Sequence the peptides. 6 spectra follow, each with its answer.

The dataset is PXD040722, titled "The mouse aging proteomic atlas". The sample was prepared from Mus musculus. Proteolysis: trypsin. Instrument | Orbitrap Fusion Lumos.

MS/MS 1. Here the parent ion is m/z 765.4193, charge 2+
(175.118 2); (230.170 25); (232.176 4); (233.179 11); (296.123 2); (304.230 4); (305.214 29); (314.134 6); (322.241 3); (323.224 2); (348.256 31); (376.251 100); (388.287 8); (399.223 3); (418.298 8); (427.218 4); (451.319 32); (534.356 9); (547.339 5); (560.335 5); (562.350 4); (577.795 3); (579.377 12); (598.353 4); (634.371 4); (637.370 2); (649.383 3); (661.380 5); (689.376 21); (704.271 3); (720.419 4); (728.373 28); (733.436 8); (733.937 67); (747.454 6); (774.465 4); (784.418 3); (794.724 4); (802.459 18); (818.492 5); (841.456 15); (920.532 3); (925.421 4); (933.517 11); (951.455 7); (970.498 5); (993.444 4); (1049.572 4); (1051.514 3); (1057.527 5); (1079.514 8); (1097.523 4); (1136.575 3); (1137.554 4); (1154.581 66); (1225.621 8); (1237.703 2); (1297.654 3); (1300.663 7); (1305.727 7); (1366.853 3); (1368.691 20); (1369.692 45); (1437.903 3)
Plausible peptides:
1. [+304.2071]-APSEIC[+45.9877]QK[+304.2071], 0.90
Assignments: 376.251 -> b1, 1154.581 -> y7, 451.319 -> y1, 348.256 -> a1, 305.214 -> whole tag, 728.373 -> y3, 689.376 -> b4, 802.459 -> b5, 841.456 -> y4, 579.377 -> y2, 1079.514 -> b7, 951.455 -> b6, 314.134 -> internal-PSE, 970.498 -> y5, 1057.527 -> y6, 560.335 -> b3, 661.380 -> a4, 774.465 -> a5, 1137.554 -> y7-NH3, 427.218 -> internal-PSEI, 562.350 -> y2-NH3, 577.795 -> y7 2+, 704.271 -> internal-PSEIC[+45.9877]Q, 1051.514 -> a7, 1136.575 -> y7-H2O, 296.123 -> internal-PSE-H2O

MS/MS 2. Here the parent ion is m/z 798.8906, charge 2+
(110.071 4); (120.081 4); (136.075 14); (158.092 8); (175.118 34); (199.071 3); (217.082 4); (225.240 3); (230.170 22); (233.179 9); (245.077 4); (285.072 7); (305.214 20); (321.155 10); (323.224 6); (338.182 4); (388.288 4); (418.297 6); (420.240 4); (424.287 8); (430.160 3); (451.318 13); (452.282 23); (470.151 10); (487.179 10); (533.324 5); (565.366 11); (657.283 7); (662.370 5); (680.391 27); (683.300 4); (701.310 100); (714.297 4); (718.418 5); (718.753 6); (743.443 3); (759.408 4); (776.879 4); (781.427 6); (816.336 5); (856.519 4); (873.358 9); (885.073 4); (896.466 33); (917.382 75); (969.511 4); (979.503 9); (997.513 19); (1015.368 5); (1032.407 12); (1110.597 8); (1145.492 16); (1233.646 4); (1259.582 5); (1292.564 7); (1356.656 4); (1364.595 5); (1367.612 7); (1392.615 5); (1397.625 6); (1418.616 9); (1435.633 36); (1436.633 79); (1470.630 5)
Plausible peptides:
1. [+304.2071]-FLDTDTIC[+45.9877]YR, 0.90
Assignments: 701.310 -> y5, 917.382 -> y7, 175.118 -> y1, 896.466 -> b5, 680.391 -> b3, 452.282 -> b1, 305.214 -> whole tag, 997.513 -> b6, 1145.492 -> y9, 136.075 -> imm Y, 1032.407 -> y8, 565.366 -> b2, 470.151 -> y3-NH3, 321.155 -> y2-NH3, 487.179 -> y3, 979.503 -> b6-H2O, 424.287 -> a1, 1110.597 -> b7, 158.092 -> y1-NH3, 816.336 -> y6, 1259.582 -> b8, 683.300 -> y5-H2O, 120.081 -> imm F, 338.182 -> y2, 217.082 -> internal-DT, 199.071 -> internal-DT-H2O

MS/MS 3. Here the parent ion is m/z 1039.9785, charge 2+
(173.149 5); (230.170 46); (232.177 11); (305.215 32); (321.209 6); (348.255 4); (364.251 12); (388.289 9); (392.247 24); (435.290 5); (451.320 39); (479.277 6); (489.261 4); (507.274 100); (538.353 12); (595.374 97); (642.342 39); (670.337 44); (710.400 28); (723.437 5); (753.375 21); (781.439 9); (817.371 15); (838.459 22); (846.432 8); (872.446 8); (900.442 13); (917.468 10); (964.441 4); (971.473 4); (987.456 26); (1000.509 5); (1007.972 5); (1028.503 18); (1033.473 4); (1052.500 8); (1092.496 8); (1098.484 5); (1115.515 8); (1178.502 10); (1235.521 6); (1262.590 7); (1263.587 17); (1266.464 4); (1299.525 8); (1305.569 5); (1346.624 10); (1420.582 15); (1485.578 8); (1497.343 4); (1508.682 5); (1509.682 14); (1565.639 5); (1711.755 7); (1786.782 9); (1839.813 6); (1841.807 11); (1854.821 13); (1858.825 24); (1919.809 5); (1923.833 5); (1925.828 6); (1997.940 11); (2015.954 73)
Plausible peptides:
1. [+304.2071]-SDYM[+15.9949]FQC[+45.9877]GADGSK[+304.2071], 0.90
Assignments: 507.274 -> b2, 595.374 -> y3, 670.337 -> b3, 642.342 -> a3, 451.320 -> y1, 305.215 -> whole tag, 710.400 -> y4, 987.456 -> y7, 392.247 -> b1, 838.459 -> y6, 753.375 -> b4-CH4SO, 1028.503 -> b6-CH4SO, 1420.582 -> b10-CH4SO, 817.371 -> b4, 900.442 -> b5-CH4SO, 538.353 -> y2, 364.251 -> a1, 781.439 -> y5, 1115.515 -> y8, 1092.496 -> b6, 1262.590 -> y9, 479.277 -> a2, 1098.484 -> y8-NH3, 1007.972 -> p-CH4SO 2+, 1508.682 -> y11-CH4SO, 964.441 -> b5, 489.261 -> b2-H2O

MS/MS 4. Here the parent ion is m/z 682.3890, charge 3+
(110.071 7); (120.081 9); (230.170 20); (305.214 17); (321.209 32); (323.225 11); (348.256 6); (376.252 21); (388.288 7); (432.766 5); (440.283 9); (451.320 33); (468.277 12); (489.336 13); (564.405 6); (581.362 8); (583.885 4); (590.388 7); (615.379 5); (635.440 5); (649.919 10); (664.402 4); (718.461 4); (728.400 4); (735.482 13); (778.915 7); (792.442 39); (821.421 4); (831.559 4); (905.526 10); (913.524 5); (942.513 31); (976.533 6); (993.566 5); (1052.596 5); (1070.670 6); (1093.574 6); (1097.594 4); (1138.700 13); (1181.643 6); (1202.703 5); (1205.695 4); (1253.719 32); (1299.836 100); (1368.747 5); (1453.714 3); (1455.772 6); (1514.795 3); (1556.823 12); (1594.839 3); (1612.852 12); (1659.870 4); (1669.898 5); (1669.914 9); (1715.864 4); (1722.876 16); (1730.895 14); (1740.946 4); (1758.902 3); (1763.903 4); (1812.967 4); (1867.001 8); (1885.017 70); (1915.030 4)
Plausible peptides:
1. (tmtpro)-ALTSDIFEEQRK(tmtpro), 0.99
Elemental formula: C78[13C]14H151N19[15N]4O28; Theoretical neutral mass: 2044.1450 Da; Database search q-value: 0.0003
Assignments: 792.442 -> b5, 451.320 -> y1, 1253.719 -> y7, 376.252 -> b1, 305.214 -> whole tag, 489.336 -> b2, 735.482 -> y3, 1556.823 -> y10, 905.526 -> b6, 120.081 -> imm F, 1669.914 -> y11, 778.915 -> y10 2+, 590.388 -> b3, 1455.772 -> y9, 1181.643 -> b8, 976.533 -> y5-NH3, 348.256 -> a1, 1052.596 -> b7, 993.566 -> y5, 432.766 -> y4 2+, 1368.747 -> y8, 718.461 -> y3-NH3, 728.400 -> y9 2+, 1594.839 -> b11

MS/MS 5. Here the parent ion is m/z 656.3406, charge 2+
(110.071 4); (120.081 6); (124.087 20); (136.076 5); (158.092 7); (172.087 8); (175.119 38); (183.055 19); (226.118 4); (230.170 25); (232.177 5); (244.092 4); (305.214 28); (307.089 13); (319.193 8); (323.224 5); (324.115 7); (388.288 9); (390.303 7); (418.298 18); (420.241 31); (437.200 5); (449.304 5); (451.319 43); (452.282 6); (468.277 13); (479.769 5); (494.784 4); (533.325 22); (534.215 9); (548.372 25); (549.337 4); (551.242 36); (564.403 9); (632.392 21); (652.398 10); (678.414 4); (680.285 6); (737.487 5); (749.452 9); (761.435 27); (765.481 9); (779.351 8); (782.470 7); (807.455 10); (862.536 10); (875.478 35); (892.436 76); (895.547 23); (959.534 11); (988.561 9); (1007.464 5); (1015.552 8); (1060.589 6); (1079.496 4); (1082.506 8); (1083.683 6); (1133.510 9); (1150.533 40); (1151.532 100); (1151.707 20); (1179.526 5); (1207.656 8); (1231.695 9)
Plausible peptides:
1. [+304.2071]-DIVENIC[+45.9877]R, 0.90
Assignments: 892.436 -> y7, 175.119 -> y1, 551.242 -> y4, 875.478 -> b5, 420.241 -> b1, 305.214 -> whole tag, 761.435 -> b4, 533.325 -> b2, 632.392 -> b3, 307.089 -> y2-NH3, 988.561 -> b6, 534.215 -> y4-NH3, 779.351 -> y6, 158.092 -> y1-NH3, 324.115 -> y2, 680.285 -> y5, 437.200 -> y3

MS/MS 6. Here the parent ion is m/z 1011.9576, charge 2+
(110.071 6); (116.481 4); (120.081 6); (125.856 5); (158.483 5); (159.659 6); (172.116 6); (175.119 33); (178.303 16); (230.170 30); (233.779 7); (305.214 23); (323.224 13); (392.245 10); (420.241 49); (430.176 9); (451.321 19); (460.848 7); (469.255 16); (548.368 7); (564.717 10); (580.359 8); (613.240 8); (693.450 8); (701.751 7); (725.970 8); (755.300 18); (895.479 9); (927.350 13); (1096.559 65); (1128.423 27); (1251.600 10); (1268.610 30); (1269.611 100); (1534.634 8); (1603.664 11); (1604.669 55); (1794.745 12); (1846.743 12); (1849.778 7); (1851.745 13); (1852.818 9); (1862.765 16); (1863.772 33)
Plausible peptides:
1. [+304.2071]-DAC[+45.9877]DGDSGGPMVVFFR, 0.90
Assignments: 1096.559 -> y10, 420.241 -> b1, 175.119 -> y1, 1268.610 -> y12, 1128.423 -> b9, 305.214 -> whole tag, 755.300 -> b4, 469.255 -> y3, 927.350 -> b6, 1603.664 -> y15, 392.245 -> a1, 895.479 -> y7, 120.081 -> imm F